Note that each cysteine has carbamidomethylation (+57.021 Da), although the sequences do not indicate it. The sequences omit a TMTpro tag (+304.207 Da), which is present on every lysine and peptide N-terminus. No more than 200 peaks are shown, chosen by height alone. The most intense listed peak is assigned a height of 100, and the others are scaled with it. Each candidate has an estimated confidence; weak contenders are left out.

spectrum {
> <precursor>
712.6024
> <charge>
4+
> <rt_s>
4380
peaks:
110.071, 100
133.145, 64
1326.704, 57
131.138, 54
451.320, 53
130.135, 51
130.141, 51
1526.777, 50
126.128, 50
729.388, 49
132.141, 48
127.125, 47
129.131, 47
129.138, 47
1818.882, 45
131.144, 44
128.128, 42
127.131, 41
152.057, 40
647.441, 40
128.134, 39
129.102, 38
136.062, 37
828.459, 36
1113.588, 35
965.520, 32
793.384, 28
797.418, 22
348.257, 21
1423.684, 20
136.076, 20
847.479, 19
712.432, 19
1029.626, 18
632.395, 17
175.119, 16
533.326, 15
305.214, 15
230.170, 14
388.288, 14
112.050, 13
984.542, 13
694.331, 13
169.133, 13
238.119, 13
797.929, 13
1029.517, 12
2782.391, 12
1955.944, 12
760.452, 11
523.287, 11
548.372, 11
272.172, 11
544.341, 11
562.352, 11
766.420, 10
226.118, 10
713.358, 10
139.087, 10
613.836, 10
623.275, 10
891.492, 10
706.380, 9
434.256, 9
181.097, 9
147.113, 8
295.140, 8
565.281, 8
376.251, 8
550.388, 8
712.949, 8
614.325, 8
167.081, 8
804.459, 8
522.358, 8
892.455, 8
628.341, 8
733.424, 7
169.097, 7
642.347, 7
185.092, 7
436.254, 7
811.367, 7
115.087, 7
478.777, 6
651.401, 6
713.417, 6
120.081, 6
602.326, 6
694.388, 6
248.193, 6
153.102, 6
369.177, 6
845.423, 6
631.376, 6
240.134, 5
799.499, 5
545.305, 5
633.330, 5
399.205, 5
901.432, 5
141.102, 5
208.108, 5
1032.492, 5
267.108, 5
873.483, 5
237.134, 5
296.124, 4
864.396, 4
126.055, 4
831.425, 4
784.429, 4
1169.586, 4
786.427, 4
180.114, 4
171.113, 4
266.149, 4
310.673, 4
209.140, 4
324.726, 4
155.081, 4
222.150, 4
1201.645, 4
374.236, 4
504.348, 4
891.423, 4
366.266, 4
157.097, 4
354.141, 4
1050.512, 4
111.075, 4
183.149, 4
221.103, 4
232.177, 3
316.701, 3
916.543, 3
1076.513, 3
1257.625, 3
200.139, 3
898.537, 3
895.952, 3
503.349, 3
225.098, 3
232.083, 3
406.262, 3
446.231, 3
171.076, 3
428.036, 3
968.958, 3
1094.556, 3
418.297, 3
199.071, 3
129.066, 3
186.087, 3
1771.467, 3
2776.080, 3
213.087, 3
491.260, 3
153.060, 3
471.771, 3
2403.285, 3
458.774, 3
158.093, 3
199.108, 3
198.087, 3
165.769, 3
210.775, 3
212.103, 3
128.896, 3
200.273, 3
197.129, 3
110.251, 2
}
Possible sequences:
  EVVAGSHELGQDYEHVTM(ox)LQER	almost certain, 99%
PTMs: oxidation on M18
Formula: C115[13C]7H192N32[15N]2O42S
Theoretical neutral mass: 2846.3830 Da
Matched intensity: 55%
Bond coverage: 17 of 21
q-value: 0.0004
Protein match: Spectrin beta chain (Sptbn1, A6JQC5)
Explained peaks: [(110.07, "H immonium"), (111.08, "H immonium isotope"), (126.13, "reporter"), (127.13, "reporter"), (127.13, "reporter"), (128.13, "reporter"), (128.13, "reporter"), (129.13, "reporter"), (129.14, "reporter"), (130.14, "reporter"), (130.14, "reporter"), (131.14, "reporter"), (131.14, "reporter"), (132.14, "reporter"), (133.15, "reporter"), (136.08, "Y immonium"), (158.09, "y1-NH3"), (175.12, "y1"), (305.21, "whole tag"), (354.14, "internal SHE"), (406.26, "a1"), (434.26, "b1"), (533.33, "b2"), (545.31, "y4"), (613.84, "b9++"), (628.34, "y5-CH4SO"), (632.40, "b3"), (642.35, "b10++"), (706.38, "b11++"), (729.39, "y6-CH4SO"), (760.45, "b5"), (793.38, "y6"), (811.37, "y13++"), (828.46, "y7-CH4SO"), (845.42, "b13++"), (847.48, "b6"), (892.46, "y7"), (901.43, "b14-NH3++"), (965.52, "y8-CH4SO"), (984.54, "b7"), (1029.52, "y8"), (1094.56, "y9-CH4SO"), (1113.59, "b8"), (1257.63, "y10-CH4SO"), (1526.78, "b12"), (1818.88, "b14"), (1955.94, "b15")]

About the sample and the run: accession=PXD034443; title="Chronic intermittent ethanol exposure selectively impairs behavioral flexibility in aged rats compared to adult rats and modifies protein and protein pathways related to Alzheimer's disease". The sample was obtained from Rattus norvegicus. Experimental condition: material: hippocampus; time: young adult (8 weeks old at start); extract: phosphopeptide enrichment; tmt mix: ethanol gavage and water gavage rats; fraction: 10. Digestion protease: trypsin. The instrument used was Q Exactive HF.